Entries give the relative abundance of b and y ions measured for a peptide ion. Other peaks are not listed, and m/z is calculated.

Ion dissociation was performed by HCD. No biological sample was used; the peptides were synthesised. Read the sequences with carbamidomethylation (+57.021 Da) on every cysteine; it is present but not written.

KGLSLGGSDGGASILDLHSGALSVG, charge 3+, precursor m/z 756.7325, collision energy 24
175.108	44	y2
262.140	25	y3
375.224	6	y4
500.757	8	b12^2
534.788	4	y11^2
544.273	15	b13^2
600.815	15	b14^2
657.357	13	b15^2
670.364	4	y14^2
714.870	10	b16^2
727.373	4	y8
727.386	4	y16^2
839.942	9	b18^2
840.457	8	y9
911.968	9	b20^2
929.469	7	b11
947.487	78	b21^2
955.484	11	y10
1000.506	10	b12
1004.029	91	b22^2
1047.545	100	b23^2
1068.568	16	y11
1070.548	11	y24^2
1087.538	20	b13
1200.622	7	b14

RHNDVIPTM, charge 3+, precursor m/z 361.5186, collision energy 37
147.587	3	b2^2
150.058	33	y1
204.609	7	b3^2
251.106	2	y2
262.122	76	b4^2
294.167	7	b2
311.656	3	b5^2
408.210	4	b3
523.237	100	b4
622.306	43	b5
735.390	8	b6

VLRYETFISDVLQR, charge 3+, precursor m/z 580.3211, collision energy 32
175.119	12	y1
213.160	2	b2
258.169	1	y4^2
303.178	12	y2
331.187	1	b5^2
359.198	2	y6^2
369.261	3	b3
381.711	2	b6^2
415.740	1	y7^2
416.262	35	y3
455.245	3	b7^2
511.787	1	b8^2
515.330	37	y4
532.324	1	b4
555.303	1	b9^2
604.320	1	y10^2
612.817	1	b10^2
630.357	30	y5
661.367	9	b5
717.389	100	y6
762.414	23	b6
763.902	1	y12^2
820.444	1	y13^2
830.473	17	y7
909.483	59	b7
977.541	2	y8
1022.567	6	b8
1078.589	1	y9
1109.599	1	b9
1224.626	5	b10
1323.694	1	b11

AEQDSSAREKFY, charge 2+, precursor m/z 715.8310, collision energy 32
182.081	9	y1
201.087	38	b2
329.146	44	b3
329.150	44	y2
444.173	10	b4
457.245	6	y3
494.248	6	y8^2
551.760	10	b10^2
551.762	10	y9^2
615.791	29	y10^2
625.294	64	b11^2
680.312	9	y11^2
742.388	8	y5
813.425	17	y6
845.375	8	b8
900.457	30	y7
974.417	11	b9
987.489	49	y8
1102.512	100	b10
1102.516	100	y9
1230.575	21	y10

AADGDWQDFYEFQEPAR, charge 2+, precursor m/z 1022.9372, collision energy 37
143.081	22	b2
175.119	33	y1
246.156	3	y2
258.108	14	b3
343.209	100	y3
430.157	24	b5
472.251	22	y4
600.310	21	y5
616.236	8	b6
715.323	1	y11^2
744.295	2	b7
747.378	44	y6
876.421	28	y7
1006.390	1	b9
1039.484	31	y8
1186.553	33	y9
1301.580	34	y10
1429.638	15	y11
1615.718	5	y12
1730.745	1	y13

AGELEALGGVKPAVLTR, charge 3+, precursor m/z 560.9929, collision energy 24
129.066	17	b2
175.119	2	y1
258.108	36	b3
328.708	11	y6^2
371.193	11	b4
389.251	2	y3
392.756	4	y7^2
470.801	5	y9^2
488.319	1	y4
499.311	37	y10^2
500.235	5	b5
513.285	1	b11^2
555.853	22	y11^2
559.356	1	y5
571.272	4	b6
591.372	53	y12^2
655.893	100	y13^2
656.409	80	y6
684.356	4	b7
712.435	86	y14^2
741.378	1	b8
753.930	4	b16^2
776.956	21	y15^2
784.504	1	y7
798.399	1	b9
805.467	28	y16^2
897.468	3	b10
997.615	1	y10
1025.563	1	b11